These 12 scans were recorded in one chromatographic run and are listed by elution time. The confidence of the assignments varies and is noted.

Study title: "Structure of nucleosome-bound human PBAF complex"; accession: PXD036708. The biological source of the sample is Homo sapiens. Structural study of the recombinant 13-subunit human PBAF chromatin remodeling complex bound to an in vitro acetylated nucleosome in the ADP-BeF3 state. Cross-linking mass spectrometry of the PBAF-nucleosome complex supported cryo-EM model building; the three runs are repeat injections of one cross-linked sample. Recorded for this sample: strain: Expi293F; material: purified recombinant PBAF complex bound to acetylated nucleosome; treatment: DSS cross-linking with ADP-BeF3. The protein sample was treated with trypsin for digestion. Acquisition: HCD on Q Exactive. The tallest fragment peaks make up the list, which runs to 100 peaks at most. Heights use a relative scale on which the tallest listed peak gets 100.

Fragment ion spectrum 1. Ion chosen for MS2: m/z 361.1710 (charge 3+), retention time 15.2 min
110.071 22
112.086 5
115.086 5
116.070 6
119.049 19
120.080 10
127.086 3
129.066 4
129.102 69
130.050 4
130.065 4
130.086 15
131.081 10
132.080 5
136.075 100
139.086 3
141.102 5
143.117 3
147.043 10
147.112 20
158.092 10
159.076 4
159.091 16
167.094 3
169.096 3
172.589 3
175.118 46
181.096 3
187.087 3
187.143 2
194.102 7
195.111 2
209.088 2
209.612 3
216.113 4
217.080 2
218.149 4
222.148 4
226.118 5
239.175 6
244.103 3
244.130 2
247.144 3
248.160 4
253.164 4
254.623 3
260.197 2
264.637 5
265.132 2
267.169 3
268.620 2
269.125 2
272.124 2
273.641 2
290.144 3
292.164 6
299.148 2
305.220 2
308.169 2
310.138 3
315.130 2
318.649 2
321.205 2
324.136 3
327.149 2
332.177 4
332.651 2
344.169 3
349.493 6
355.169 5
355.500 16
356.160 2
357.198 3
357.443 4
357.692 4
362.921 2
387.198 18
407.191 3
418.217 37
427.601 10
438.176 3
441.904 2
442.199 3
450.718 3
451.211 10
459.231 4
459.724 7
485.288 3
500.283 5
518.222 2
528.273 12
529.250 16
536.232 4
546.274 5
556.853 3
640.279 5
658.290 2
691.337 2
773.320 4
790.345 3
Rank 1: YKN[Deamidated]EQGWR, 0.98
Chemical formula: C48H68N14O15 | Mass error: -7.1 ppm | Explained intensity: 44% | Bonds covered: 6 of 7 | Organism: Homo sapiens | Observed mass: 1080.491 Da
Assigned peaks: 112.086 immonium R-NH3, 136.075 immonium Y, 158.092 y1-NH3, 159.091 immonium W, 172.589 y2-NH3 2+, 175.118 y1, 209.612 y3 2+, 244.130 int. KN[Deamidated], 265.132 y4-NH3 2+, 268.620 b4 2+, 273.641 y4 2+, 292.164 b2, 315.130 int. EQG, 324.136 b5-NH3 2+, 332.651 b5 2+, 344.169 y2-NH3, 355.169 parent-H2O 3+, 355.500 parent-NH3 3+, 407.191 b3, 418.217 y3, 450.718 y7-H2O 2+, 451.211 y7-NH3 2+, 459.724 y7 2+, 518.222 b4-H2O, 529.250 y4-NH3, 536.232 b4, 546.274 y4, 658.290 y5-NH3, 773.320 y6-NH3, 790.345 y6

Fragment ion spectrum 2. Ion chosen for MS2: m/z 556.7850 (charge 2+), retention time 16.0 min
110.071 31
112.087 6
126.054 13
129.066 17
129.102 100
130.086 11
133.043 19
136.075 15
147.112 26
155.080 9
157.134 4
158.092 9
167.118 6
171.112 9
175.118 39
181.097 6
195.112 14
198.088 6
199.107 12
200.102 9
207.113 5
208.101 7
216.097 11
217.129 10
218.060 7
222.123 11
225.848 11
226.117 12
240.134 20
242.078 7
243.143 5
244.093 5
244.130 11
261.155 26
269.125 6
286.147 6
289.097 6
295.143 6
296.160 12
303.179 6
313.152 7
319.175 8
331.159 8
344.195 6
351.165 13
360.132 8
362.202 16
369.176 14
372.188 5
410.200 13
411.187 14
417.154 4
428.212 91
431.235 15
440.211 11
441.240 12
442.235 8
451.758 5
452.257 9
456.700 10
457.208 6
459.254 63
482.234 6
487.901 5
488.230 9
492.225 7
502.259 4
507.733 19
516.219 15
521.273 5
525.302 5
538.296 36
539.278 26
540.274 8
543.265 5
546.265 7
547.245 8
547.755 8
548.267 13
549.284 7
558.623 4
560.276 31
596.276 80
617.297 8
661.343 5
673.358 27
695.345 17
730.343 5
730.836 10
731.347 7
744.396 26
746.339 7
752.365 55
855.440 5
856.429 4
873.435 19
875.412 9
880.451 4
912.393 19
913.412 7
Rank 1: [Glu->pyro-Glu]-EKEALEQQR, 0.65
Observed mass: 1111.555 Da
Assigned peaks: 112.087 immonium R-NH3, 158.092 y1-NH3, 175.118 y1, 222.123 b2-H2O, 240.134 b2, 286.147 y2-NH3, 303.179 y2, 351.165 b3-H2O, 369.176 b3, 428.212 y7-H2O 2+, 431.235 y3, 440.211 b4, 548.267 parent-NH3 2+, 560.276 y4, 673.358 y5, 744.396 y6, 855.440 y7-H2O, 873.435 y7

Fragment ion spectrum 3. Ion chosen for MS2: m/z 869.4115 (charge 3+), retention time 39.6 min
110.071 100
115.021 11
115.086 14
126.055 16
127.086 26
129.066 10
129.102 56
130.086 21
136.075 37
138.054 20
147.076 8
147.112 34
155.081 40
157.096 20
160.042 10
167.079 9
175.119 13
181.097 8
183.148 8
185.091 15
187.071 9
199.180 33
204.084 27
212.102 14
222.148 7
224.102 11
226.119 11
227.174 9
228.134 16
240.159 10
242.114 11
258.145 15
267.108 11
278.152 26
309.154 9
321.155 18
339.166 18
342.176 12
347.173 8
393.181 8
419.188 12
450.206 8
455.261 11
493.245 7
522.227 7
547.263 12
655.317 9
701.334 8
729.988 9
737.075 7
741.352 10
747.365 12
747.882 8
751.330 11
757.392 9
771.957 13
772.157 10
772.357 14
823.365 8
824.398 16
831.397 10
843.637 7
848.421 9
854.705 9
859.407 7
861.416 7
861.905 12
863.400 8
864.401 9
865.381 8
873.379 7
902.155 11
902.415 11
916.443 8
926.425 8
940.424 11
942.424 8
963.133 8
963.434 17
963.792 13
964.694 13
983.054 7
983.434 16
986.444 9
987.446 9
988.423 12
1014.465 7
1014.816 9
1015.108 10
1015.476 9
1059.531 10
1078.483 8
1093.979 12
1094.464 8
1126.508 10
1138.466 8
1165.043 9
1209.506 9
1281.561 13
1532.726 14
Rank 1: IIEHNIRNDKYAGEEGMIEDMK with an M+1 precursor, 0.35 / IIEHNIRN[Deamidated]DKYAGEEGMIEDMK, 0.25 / IIEHN[Deamidated]IRNDKYAGEEGMIEDMK, 0.20
Organism: Homo sapiens | Observed mass: 2605.213 Da (M+1 peak)
Assigned peaks, taking the likeliest candidate: 110.071 immonium H, 129.102 y1-H2O, 130.086 y1-NH3, 136.075 immonium Y, 147.112 y1, 199.180 a2, 227.174 b2, 278.152 y2, 309.154 y5-H2O 2+, 393.181 y3, 823.365 y7, 863.400 parent-NH3 3+, 1138.466 y10, 1209.506 y11

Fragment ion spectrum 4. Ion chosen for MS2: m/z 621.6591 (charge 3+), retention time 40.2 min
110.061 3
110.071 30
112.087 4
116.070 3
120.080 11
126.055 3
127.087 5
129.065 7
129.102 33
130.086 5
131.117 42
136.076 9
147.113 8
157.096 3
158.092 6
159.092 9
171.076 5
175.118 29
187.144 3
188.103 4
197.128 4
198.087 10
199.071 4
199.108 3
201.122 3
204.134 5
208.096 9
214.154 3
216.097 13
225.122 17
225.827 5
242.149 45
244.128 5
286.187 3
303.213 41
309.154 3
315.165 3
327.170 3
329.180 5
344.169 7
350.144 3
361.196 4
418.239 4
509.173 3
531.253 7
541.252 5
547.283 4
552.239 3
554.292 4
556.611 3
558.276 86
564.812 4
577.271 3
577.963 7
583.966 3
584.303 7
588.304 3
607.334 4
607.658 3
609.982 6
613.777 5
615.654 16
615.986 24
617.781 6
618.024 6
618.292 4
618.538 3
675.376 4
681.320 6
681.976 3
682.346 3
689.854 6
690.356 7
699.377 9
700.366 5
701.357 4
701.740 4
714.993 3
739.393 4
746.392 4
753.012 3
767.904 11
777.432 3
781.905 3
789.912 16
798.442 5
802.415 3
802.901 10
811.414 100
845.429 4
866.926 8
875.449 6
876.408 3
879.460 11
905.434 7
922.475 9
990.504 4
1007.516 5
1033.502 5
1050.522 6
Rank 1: LQSGVNTLQGFK[Carbamyl]EDKR, 0.45
Observed mass: 1861.955 Da
Assigned peaks: 112.087 immonium R-NH3, 120.080 immonium F, 129.102 int. GV-CO, 157.096 int. GV, 158.092 y1-NH3, 175.118 y1, 188.103 int. QS-CO, 198.087 int. QS-H2O, 214.154 a2, 216.097 int. QS, 225.122 b2-NH3, 242.149 b2, 244.128 int. DK, 286.187 y2-NH3, 303.213 y2, 315.165 int. VNT, 329.180 b3, 418.239 y3, 547.283 y4, 583.966 y15 3+, 615.654 parent-H2O 3+, 615.986 parent-NH3 3+, 682.346 b7-H2O, 689.854 y11 2+, 690.356 y11 2+ isotope, 700.366 b7, 701.357 y5-NH3, 739.393 y12 2+, 767.904 y13 2+, 802.415 y14-H2O 2+, 802.901 y14-NH3 2+, 811.414 y14 2+, 866.926 y15-NH3 2+, 875.449 y15 2+, 905.434 y7-NH3, 922.475 y7, 1033.502 y8-NH3, 1050.522 y8

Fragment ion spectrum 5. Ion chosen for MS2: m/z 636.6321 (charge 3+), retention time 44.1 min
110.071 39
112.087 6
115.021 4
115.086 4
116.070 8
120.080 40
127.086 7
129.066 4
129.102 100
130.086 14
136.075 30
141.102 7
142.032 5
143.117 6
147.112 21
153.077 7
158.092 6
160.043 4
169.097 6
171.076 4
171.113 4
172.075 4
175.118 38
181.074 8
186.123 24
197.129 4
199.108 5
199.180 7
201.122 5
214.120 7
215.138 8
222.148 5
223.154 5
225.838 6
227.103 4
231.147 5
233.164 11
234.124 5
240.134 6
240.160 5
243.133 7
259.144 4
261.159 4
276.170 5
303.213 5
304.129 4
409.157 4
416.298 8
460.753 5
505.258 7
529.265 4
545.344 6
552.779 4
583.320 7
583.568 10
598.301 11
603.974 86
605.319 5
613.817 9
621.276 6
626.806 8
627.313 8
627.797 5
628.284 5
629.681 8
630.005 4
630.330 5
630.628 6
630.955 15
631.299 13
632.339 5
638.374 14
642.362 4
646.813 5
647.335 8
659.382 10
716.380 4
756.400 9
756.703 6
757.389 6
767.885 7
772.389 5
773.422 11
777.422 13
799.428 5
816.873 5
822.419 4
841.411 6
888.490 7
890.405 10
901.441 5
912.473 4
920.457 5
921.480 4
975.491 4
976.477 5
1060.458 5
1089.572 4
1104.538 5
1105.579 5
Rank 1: KFLESTDS[Phospho]FNNELKR, 0.90
Chemical formula: C80H127N22O30P | Mass error: -4.3 ppm | Explained intensity: 35% | Bonds covered: 10 of 14 | Organism: Homo sapiens | Observed mass: 1906.874 Da
Assigned peaks: 112.087 immonium R-NH3, 120.080 immonium F, 158.092 y1-NH3, 175.118 y1, 186.123 b3-H2O 2+, 259.144 b2-NH3, 276.170 b2, 303.213 y2, 416.298 y3, 460.753 y7 2+, 545.344 y4, 552.779 y9-H3PO4 2+, 603.974 parent-H3PO4 3+, 605.319 b5, 630.628 parent-H2O 3+, 630.955 parent-NH3 3+, 642.362 y5-NH3, 646.813 y11-H3PO4 2+, 659.382 y5, 756.400 y6-NH3, 767.885 y13-H3PO4 2+, 773.422 y6, 816.873 y13 2+, 841.411 y14-H3PO4 2+, 890.405 y14 2+, 1104.538 y9-H3PO4

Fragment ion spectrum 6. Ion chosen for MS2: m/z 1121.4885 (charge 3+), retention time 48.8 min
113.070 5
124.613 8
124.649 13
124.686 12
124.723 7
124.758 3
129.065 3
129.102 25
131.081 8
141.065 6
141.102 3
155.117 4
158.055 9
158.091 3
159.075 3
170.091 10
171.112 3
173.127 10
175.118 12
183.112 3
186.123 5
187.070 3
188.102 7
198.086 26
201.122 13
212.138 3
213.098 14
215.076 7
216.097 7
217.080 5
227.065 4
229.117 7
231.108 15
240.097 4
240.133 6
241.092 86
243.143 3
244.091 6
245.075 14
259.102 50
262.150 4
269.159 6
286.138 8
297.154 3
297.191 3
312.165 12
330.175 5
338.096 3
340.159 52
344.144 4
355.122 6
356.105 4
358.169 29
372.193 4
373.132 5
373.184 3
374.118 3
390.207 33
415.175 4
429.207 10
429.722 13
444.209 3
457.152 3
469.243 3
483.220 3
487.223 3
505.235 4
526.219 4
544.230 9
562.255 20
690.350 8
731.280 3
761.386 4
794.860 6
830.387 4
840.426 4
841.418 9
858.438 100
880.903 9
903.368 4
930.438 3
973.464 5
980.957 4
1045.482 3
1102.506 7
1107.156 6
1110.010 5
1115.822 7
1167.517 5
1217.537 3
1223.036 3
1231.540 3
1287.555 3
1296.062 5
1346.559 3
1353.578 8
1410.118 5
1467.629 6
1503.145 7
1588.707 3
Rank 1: [Carbamyl]-GGTVADLDEQDEETVTAGGKEDEDPAKGDQSR, 0.90
Chemical formula: C133H212N40O62 | Mass error: -6.8 ppm | Explained intensity: 81% | Bonds covered: 26 of 31 | Organism: Homo sapiens | Observed mass: 3361.444 Da
Assigned peaks: 129.065 int. AG, 131.081 int. GT-CO, 141.065 int. GT-H2O, 158.055 b2, 158.091 y1-NH3, 159.075 int. GT, 171.112 int. VA, 173.127 int. TV-CO, 175.118 y1, 183.112 int. TV-H2O, 186.123 int. GK, 187.070 int. AD, 188.102 int. QS-CO, 198.086 int. QS-H2O, 201.122 int. TV, 216.097 int. QS, 217.080 int. DE-CO, 227.065 int. DE-H2O, 229.117 int. DL, 231.108 a3, 241.092 b3-H2O, 243.143 int. GGK, 244.091 int. QD, 245.075 int. DE, 259.102 b3, 262.150 y2, 286.138 int. VAD, 297.191 int. PAK, 330.175 a4, 340.159 b4-H2O, 344.144 int. DLD, 355.122 int. DEQ-H2O, 356.105 int. DEE-H2O, 358.169 b4, 372.193 y3-H2O, 373.132 int. DEQ, 373.184 y3-NH3, 374.118 int. DEE, 390.207 y3, 429.207 b5, 429.722 y8 2+, 457.152 int. DEDP, 487.223 y4-H2O, 505.235 y4, 526.219 b6-H2O, 544.230 b6, 562.255 y5, 690.350 y6, 761.386 y7, 794.860 y15 2+, 840.426 y8-H2O, 841.418 y8-NH3, 858.438 y8, 880.903 y17 2+, 930.438 y18 2+, 973.464 y9, 980.957 y19 2+, 1045.482 y20 2+, 1102.506 y10, 1110.010 y21 2+, 1115.822 parent-NH3 3+, 1167.517 y22 2+, 1217.537 y11, 1223.036 y23-NH3 2+, 1231.540 y23 2+, 1287.555 y24-NH3 2+, 1296.062 y24 2+, 1353.578 y25 2+, 1410.118 y26 2+, 1467.629 y27 2+, 1503.145 y28 2+, 1588.707 y15

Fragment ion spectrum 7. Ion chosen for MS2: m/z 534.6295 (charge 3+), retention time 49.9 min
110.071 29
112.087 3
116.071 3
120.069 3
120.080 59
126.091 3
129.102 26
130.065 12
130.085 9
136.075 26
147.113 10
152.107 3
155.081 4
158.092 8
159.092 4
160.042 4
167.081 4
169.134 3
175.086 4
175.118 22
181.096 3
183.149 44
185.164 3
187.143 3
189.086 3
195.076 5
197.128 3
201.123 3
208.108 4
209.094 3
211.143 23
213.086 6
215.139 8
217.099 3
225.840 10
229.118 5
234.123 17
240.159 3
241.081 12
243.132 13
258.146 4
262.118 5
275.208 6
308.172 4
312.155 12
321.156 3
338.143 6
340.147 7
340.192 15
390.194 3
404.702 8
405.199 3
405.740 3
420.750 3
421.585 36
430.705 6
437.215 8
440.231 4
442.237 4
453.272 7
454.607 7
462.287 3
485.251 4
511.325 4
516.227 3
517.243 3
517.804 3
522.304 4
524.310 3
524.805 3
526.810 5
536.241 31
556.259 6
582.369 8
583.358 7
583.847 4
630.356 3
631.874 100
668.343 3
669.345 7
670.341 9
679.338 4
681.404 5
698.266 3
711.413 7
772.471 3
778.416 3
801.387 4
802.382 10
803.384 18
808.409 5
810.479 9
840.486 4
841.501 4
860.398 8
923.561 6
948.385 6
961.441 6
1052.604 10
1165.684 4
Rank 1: [Glu->pyro-Glu]-EEVPLELVEAHVKK, 0.70
Observed mass: 1600.867 Da
Assigned peaks: 110.071 immonium H, 129.102 y1-H2O, 130.085 y1-NH3, 147.113 y1, 213.086 a2, 241.081 b2, 275.208 y2, 308.172 int. AHV, 312.155 a3, 338.143 int. EAH, 340.147 b3, 405.740 y7 2+, 421.585 y11 3+, 437.215 int. VEAH, 453.272 int. PLEL, 454.607 y12 3+, 462.287 y8 2+, 517.804 y9-H2O 2+, 526.810 y9 2+, 582.369 y5, 583.358 y10 2+, 631.874 y11 2+, 679.338 b6, 681.404 y12 2+, 711.413 y6, 810.479 y7, 923.561 y8, 1052.604 y9, 1165.684 y10

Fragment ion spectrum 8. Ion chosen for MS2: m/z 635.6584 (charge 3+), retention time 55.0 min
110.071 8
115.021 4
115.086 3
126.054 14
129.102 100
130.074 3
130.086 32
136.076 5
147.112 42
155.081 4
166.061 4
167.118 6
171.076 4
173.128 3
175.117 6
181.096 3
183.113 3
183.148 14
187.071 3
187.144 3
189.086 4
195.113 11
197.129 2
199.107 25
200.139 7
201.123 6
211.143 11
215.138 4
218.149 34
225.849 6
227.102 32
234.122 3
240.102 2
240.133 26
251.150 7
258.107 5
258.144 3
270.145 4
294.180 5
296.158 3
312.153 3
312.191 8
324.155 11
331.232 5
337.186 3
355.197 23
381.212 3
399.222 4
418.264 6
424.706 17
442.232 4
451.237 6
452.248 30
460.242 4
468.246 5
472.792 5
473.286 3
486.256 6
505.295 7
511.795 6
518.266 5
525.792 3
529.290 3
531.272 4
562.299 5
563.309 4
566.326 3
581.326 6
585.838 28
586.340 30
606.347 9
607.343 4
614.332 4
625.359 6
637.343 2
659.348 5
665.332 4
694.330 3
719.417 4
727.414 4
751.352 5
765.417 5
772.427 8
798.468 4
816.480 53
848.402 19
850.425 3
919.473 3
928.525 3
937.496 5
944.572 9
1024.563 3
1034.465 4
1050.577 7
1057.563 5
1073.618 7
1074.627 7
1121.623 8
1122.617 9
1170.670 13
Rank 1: LHPVDPIVGEPGYC[Carbamidomethyl]PVR, 0.90
Chemical formula: C86H133N23O24S | Mass error: -4.2 ppm | Explained intensity: 12% | Bonds covered: 11 of 16 | Organism: Homo sapiens | Observed mass: 1903.953 Da
Assigned peaks: 110.071 immonium H, 136.076 immonium Y, 175.117 y1, 215.138 b4-H2O 2+, 251.150 b2, 424.706 y7 2+, 529.290 b10 2+, 531.272 y4, 562.299 b5, 659.348 b6, 694.330 y5, 751.352 y6, 772.427 b7, 848.402 y7, 928.525 b9, 1034.465 y9, 1057.563 b10

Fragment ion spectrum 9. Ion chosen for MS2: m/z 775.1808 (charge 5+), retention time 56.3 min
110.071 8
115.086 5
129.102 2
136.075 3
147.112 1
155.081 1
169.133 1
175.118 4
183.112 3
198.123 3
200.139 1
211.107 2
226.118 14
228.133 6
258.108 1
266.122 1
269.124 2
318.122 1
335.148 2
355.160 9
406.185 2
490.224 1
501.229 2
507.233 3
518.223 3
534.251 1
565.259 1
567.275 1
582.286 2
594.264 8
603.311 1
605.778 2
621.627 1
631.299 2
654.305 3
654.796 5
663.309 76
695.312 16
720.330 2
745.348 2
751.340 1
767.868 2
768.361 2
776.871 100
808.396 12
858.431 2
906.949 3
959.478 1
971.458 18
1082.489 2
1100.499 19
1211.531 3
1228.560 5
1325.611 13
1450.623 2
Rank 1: no confident match
Observed mass: 3870.868 Da

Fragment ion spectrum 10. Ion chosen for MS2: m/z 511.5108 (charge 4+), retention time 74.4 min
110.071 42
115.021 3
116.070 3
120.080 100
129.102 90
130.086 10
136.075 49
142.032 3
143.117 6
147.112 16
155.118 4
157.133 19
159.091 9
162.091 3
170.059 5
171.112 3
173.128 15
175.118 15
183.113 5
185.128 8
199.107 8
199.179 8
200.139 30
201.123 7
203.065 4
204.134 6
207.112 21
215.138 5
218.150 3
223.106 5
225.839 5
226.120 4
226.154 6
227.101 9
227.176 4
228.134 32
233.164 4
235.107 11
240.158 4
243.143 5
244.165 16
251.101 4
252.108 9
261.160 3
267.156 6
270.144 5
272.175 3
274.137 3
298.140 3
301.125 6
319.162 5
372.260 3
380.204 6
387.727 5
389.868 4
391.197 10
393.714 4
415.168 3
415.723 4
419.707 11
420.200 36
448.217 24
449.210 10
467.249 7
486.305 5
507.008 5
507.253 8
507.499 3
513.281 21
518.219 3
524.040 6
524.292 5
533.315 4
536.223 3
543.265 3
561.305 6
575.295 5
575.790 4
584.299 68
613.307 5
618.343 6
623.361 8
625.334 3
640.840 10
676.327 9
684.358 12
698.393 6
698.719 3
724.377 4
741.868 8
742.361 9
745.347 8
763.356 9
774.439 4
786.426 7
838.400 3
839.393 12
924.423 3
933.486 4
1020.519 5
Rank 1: [Carbamidomethyl]-VAYGIDSLFSFYHNKPK, 0.70
Observed mass: 2042.014 Da
Assigned peaks: 110.071 immonium H, 120.080 immonium F, 129.102 a1, 130.086 y1-NH3, 136.075 immonium Y, 143.117 int. GI-CO, 147.112 y1, 171.112 int. GI, 173.128 int. SL-CO, 183.113 int. SL-H2O, 200.139 a2, 201.123 int. SL, 203.065 int. DS, 207.112 int. AY-CO, 226.154 y2-H2O, 228.134 b2, 233.164 int. LF-CO, 235.107 int. AY, 243.143 int. NK, 244.165 y2, 252.108 int. HN, 261.160 int. LF, 372.260 y3, 380.204 int. HNK, 389.868 y9 3+, 391.197 b3, 393.714 y6 2+, 415.168 int. YHN, 448.217 b4, 467.249 y7 2+, 486.305 y4, 507.008 parent-H2O 4+, 507.253 parent-NH3 4+, 507.499 parent-NH3 4+ isotope, 543.265 int. YHNK, 561.305 b5, 575.295 y9-H2O 2+, 575.790 y9-NH3 2+, 584.299 y9 2+, 623.361 y5, 640.840 y10 2+, 676.327 b6, 684.358 y11 2+, 741.868 y12 2+, 745.347 b7-H2O, 763.356 b7, 786.426 y6, 933.486 y7, 1020.519 y8

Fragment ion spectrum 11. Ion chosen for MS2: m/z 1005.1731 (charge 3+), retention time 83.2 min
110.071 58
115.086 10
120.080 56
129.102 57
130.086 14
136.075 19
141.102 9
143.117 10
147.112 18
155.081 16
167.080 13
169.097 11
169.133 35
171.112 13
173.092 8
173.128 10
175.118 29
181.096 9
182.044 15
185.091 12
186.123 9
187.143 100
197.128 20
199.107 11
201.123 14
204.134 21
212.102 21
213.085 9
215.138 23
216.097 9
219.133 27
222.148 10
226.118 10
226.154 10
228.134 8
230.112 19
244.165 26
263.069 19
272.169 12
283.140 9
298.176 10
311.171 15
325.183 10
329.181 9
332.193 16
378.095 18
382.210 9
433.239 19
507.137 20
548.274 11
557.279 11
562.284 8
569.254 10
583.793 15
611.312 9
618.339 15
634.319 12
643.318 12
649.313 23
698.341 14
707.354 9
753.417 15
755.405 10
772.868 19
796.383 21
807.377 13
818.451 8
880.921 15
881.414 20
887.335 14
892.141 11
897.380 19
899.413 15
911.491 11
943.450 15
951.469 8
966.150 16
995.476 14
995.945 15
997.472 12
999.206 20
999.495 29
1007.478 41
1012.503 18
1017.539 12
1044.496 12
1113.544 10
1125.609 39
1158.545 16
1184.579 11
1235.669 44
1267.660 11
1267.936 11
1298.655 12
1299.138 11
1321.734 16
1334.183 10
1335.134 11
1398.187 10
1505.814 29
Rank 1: TPVANQSSNLTATQMSFPVQGVHTVAQTV, 0.98
Chemical formula: C129H209N37O44S | Mass error: -0.0 ppm | Explained intensity: 28% | Bonds covered: 15 of 28 | Organism: Homo sapiens | Observed mass: 3012.497 Da
Assigned peaks: 110.071 immonium H, 120.080 immonium F, 171.112 a2, 181.096 b2-H2O, 199.107 b2, 201.123 y2-H2O, 219.133 y2, 298.176 b3, 325.183 int. PVQ, 329.181 y3-H2O, 382.210 int. PVAN, 611.312 b6, 618.339 y6, 698.341 b7, 755.405 y7, 881.414 b9-H2O, 899.413 b9, 911.491 y9, 995.476 b10-NH3, 999.495 parent-NH3 3+, 1012.503 b10, 1113.544 b11, 1184.579 b12, 1235.669 y12, 1298.655 b25 2+, 1334.183 b26 2+, 1398.187 b27 2+

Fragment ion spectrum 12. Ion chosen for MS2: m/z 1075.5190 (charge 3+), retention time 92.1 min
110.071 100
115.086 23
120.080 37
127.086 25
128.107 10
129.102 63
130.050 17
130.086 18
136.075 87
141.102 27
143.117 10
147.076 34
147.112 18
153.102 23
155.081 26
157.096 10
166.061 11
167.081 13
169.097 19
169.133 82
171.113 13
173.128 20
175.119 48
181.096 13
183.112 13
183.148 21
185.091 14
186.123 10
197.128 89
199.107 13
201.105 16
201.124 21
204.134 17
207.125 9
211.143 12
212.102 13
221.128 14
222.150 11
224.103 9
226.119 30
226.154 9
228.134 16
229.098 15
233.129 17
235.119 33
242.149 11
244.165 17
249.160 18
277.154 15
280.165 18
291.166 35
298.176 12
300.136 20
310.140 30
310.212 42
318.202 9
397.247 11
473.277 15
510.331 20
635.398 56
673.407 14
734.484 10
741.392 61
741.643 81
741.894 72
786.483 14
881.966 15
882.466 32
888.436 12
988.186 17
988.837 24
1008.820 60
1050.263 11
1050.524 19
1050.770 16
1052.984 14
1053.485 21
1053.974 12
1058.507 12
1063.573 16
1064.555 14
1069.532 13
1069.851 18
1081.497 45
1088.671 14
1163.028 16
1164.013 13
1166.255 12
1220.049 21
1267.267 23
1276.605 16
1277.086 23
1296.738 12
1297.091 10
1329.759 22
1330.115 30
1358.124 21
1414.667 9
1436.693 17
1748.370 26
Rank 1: VTPVLYLNYGPYSSYAPHYDSTFANISK[Carbamidomethyl], 0.20 / VTPVLYLNYGPYSSYAPH[Carbamidomethyl]YDSTFANISK, 0.15
Same sequence; the site is what is uncertain.
Observed mass: 3223.535 Da
Assigned peaks, taking the likeliest candidate: 110.071 immonium H, 120.080 immonium F, 136.075 immonium Y, 173.128 a2, 183.112 b2-H2O, 186.123 y1-H2O, 201.124 b2, 204.134 y1, 280.165 b3-H2O, 291.166 y2, 298.176 b3, 310.212 int. PVL, 397.247 b4, 473.277 int. PVLY, 510.331 b5, 786.483 b7, 1008.820 y26 3+, 1052.984 y18 2+, 1053.485 y18 2+ isotope, 1063.573 b9, 1069.532 parent-H2O 3+, 1069.851 parent-NH3 3+, 1081.497 y19 2+, 1163.028 y20 2+, 1220.049 y21 2+, 1276.605 y22 2+, 1358.124 y23 2+, 1414.667 y24 2+, 1436.693 y12